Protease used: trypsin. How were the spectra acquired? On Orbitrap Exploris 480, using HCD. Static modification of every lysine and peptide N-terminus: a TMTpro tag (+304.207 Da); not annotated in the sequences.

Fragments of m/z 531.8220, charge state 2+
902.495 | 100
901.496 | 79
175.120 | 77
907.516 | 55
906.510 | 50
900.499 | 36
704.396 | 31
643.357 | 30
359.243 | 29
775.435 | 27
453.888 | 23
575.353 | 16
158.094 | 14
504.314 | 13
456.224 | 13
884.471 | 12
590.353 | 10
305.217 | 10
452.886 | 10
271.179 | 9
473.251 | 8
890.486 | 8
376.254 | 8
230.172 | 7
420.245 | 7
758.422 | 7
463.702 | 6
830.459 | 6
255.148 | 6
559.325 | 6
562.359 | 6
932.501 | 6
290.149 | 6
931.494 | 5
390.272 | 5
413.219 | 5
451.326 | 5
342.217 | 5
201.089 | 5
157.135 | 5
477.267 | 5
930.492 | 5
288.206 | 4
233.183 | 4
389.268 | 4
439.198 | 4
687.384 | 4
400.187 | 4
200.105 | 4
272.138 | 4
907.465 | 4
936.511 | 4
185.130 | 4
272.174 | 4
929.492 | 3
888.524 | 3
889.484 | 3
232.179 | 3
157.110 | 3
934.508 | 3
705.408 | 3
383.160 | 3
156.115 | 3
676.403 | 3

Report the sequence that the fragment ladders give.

With m/z 531.8220 and charge 2+, the precursor has a neutral mass of 1061.629 Da.

Start at 19.018 (water plus a proton) and follow the y series from the C-terminus:
y1 175.120: +156.102 = R
y2 288.206: +113.086 = L/I
y3 359.243: +71.037 = A
y5 559.325: +200.082 = a gap that could be A + E
y6 687.384: +128.059 = Q
From the end of the y ladder to the whole peptide (MH+): 375.25 = A with the terminal +304.21

b series read N-terminus first; origin at a proton (1.007):
b1 376.254: +375.247 = A with the terminal +304.21
b2 504.314: +128.060 = Q
b3 575.353: +71.039 = A
b4 704.396: +129.043 = E
b5 775.435: +71.039 = A
b6 888.524: +113.089 = L/I
The last b ion falls 156.10 short of MH+ minus water, which corresponds to R

Record: peptide AQAEALR, matched; mass 1061.615 Da, calculated. The mass differences alone cannot distinguish L from I.

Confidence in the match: 99%
Annotation:
| m/z | ion |
|---|---|
| 157.110 | y1-H2O |
| 158.094 | y1-NH3 |
| 175.120 | y1 |
| 271.179 | y2-NH3 |
| 288.206 | y2 |
| 305.217 | intact tag |
| 342.217 | y3-NH3 |
| 359.243 | y3 |
| 376.254 | b1 |
| 400.187 | internal QAEA |
| 504.314 | b2 |
| 559.325 | y5 |
| 575.353 | b3 |
| 676.403 | a4 |
| 687.384 | y6 |
| 704.396 | b4 |
| 775.435 | b5 |
| 888.524 | b6 |